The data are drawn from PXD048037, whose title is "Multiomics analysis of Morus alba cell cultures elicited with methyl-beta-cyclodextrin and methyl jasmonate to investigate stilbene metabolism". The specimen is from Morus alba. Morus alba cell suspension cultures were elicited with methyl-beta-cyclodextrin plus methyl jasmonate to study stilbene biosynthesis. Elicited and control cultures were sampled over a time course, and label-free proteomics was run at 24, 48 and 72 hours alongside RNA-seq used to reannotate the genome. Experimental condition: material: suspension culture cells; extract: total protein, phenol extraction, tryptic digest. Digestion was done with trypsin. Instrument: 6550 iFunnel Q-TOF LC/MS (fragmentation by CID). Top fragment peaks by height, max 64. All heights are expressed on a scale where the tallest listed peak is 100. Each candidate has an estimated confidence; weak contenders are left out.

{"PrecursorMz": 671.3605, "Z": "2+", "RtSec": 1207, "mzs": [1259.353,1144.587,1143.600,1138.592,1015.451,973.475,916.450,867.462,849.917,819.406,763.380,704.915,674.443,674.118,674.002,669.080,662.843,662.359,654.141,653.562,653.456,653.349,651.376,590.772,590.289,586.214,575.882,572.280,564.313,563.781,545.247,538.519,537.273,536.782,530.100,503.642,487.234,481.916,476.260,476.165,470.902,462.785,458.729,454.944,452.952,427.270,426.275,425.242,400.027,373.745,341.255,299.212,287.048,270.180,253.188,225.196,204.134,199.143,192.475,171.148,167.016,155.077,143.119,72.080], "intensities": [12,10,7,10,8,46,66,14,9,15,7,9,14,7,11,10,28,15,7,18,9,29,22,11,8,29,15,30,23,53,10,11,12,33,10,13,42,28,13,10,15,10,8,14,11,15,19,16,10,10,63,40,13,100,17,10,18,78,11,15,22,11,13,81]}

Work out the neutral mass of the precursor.
With 1.00728 as the proton mass, (m/z − 1.00728) × 2 = 1340.706 Da.

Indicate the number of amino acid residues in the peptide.
It has 14 residues.

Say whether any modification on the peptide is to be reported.
No.

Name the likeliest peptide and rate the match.
1. VVAVGPGATDRDGK	confident, 99%

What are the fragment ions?
72.080,V immonium
171.148,a2
199.143,b2
204.134,y2
270.180,b3
426.275,b5
458.729,y9++
487.234,y10++
536.782,y11++
563.781,y12-NH3++
572.280,y12++
590.289,y5
651.376,b8
662.359,precursor-H2O++
662.843,precursor-NH3++
819.406,y8
867.462,b10
916.450,y9
973.475,y10
1138.592,b12